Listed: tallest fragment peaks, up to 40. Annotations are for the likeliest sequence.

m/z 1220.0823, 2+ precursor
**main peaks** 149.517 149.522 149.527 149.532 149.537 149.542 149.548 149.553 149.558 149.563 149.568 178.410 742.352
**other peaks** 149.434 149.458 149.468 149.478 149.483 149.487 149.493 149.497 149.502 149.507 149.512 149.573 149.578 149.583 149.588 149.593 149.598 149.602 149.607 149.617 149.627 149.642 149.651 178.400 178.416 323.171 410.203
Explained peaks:
742.352 y6
Top candidate: [TMTpro]-GSAM[Oxidation]QDLAEVNNFPPQSWQ (0.60)
Precursor neutral mass: 2438.150 Da

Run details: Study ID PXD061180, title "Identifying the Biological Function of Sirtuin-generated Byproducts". Organism(s): Homo sapiens. The sample: strain: HCT116; material: cell lysate; extract: soluble fraction after 48-58 °C heat gradient; multiplexed treatments: water control, O-acetyl-ADP-ribose, ADP-ribose, nicotinamide, NAD, AMP (1 mM each). Digest: trypsin. Run on Orbitrap Fusion Lumos, fragmented with HCD.